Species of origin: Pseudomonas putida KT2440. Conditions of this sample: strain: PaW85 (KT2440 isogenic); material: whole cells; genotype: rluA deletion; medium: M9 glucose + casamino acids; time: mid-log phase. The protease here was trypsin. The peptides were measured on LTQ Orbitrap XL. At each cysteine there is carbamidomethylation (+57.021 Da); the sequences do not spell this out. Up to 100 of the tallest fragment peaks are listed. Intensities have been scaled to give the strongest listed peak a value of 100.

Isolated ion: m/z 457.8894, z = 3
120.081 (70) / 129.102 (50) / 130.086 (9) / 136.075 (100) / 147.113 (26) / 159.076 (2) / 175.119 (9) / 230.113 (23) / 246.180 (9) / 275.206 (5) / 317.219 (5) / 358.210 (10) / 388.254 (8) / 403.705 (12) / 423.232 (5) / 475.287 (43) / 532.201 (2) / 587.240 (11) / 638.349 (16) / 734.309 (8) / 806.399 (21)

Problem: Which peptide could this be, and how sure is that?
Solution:
1) DGGKDNFYSAAVK (confidence 0.99)

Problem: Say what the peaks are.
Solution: 147.113 [y1], 246.180 [y2], 317.219 [y3], 388.254 [y4], 475.287 [y5], 638.349 [y6], 587.240 [b6], 734.309 [b7], 129.102 [y1-H2O], 130.086 [y1-NH3], 159.076 [int SA], 230.113 [int SAA], 120.081 [imm F], 136.075 [imm Y]

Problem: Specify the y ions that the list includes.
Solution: y1, y2, y3, y4, y5 and y6.

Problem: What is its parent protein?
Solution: DUF481 domain-containing protein (PP_1357, Q88N59), residues 246 to 258.

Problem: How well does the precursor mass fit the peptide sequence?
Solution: Calc. m/z 457.8895, error -0.2 ppm.